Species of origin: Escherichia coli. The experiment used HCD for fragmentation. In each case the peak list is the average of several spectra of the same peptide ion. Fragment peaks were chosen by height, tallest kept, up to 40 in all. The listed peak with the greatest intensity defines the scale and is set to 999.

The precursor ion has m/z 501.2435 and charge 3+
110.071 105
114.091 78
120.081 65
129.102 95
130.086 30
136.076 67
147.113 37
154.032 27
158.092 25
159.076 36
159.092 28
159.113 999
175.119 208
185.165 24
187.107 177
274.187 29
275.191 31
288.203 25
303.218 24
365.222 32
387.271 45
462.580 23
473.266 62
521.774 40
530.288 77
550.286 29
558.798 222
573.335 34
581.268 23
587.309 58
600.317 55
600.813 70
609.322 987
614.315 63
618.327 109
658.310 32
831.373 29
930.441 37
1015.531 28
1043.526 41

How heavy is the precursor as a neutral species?
The calculation (m/z − 1.00728) × 3 returns 1500.709 Da.

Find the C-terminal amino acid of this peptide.
That is arginine (R).

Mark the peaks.
m/z 120.081: immonium F
m/z 158.092: y1-NH3
m/z 159.076: internal TG
m/z 159.113: a2
m/z 175.119: y1
m/z 187.107: b2
m/z 288.203: y2
m/z 365.222: y6^2+
m/z 387.271: y3
m/z 473.266: y8-H3PO4^2+
m/z 530.288: y9-H3PO4^2+
m/z 558.798: y10-H3PO4^2+
m/z 573.335: y5
m/z 609.322: y11-H3PO4^2+
m/z 658.310: y11^2+

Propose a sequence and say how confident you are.
SVTGNFS(ph)RGEVIR (prob. 99%)

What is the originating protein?
Glutamate 5-kinase (proB, P0A7B5), residues 302 to 314.

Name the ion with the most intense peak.
m/z 159.113 corresponds to a2, i.e. the first 2 residues (SV), charge 1+, minus CO.